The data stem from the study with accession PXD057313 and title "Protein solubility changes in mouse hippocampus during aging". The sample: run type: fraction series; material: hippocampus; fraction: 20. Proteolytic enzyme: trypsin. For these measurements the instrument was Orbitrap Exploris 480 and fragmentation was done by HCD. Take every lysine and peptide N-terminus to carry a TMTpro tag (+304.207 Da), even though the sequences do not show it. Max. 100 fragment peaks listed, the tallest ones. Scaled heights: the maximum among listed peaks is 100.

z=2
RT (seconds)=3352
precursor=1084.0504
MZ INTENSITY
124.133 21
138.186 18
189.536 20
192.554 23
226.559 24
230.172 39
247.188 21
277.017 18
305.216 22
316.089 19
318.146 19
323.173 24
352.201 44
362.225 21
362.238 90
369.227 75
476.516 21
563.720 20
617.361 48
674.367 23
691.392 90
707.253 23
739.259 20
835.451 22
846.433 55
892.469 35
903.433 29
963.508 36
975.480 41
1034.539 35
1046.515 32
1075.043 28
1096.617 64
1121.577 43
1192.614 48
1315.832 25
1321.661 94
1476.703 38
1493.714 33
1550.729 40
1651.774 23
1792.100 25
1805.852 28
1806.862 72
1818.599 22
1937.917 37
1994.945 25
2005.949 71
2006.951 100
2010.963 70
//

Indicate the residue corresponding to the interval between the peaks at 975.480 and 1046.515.
The gap equals 71.035 and corresponds to alanine (A), which has a residue mass of 71.037.

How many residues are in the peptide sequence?
The peptide has 21 residues.

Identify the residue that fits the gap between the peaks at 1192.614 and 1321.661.
With a residue mass of 129.043, glutamate (E) matches the gap of 129.047.

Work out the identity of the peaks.
y_3 369.227; y_6 691.392; y_8 835.451; y_9 892.469; y_10 963.508; y_11 1034.539; y_12 1121.577; y_13 1192.614; y_14 1321.661; y_16 1493.714; y_17 1550.729; y_18 1651.774; y_20 1805.852; y_20++ 903.433; b_1 362.238; b_4 617.361; b_7 846.433; b_8 975.480; b_9 1046.515; b_15 1476.703; y_3-NH3 352.201; y_6-NH3 674.367; prec-H2O++ 1075.043; int. PPQ 323.173; tag ion 305.216

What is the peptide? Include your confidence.
- GPGTGGDEASAAGGSPPQPPR [almost certain, 99%]